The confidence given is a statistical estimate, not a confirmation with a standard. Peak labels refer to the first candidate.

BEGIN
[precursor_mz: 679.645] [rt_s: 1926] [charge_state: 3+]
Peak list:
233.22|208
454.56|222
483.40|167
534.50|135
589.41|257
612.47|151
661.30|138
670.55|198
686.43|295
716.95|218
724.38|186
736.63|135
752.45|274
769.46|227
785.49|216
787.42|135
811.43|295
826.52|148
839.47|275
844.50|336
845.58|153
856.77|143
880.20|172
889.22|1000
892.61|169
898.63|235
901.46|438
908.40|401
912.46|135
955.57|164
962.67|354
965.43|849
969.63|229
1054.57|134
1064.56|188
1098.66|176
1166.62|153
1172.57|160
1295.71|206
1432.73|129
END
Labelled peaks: 483.40 y9++ | 686.43 b7 | 724.38 y6 | 752.45 y14-H2O++ | 769.46 b8-H2O | 787.42 b8 | 811.43 y7 | 908.40 y8 | 955.57 b9-H2O | 965.43 y9 | 969.63 y18++ | 1054.57 b10-H2O | 1064.56 y10 | 1295.71 b13-H2O
Candidate: VEATDGITWVGPSSDAM(+15.99)ER
Match confidence: high, 90%
Mods: oxidation on M17; Intensity explained: 38%; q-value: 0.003; Residues whose order the peaks leave open: E2-I7, S14-R19

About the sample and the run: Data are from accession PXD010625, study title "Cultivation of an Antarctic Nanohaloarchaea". Experimental condition: run type: fraction series; organism: Candidatus Nanohaloarchaeum antarcticus with Halorubrum lacusprofundi (enrichment co-culture); material: cells (whole cell protein extract); extract: SDS-PAGE gel slice, in-gel trypsin digest; fraction: gel slice 95-175 kDa. Proteins were subjected to digestion with trypsin. The data come from Orbitrap Fusion Lumos. Low-resolution MS/MS; allow 0.5 m/z on fragment masses.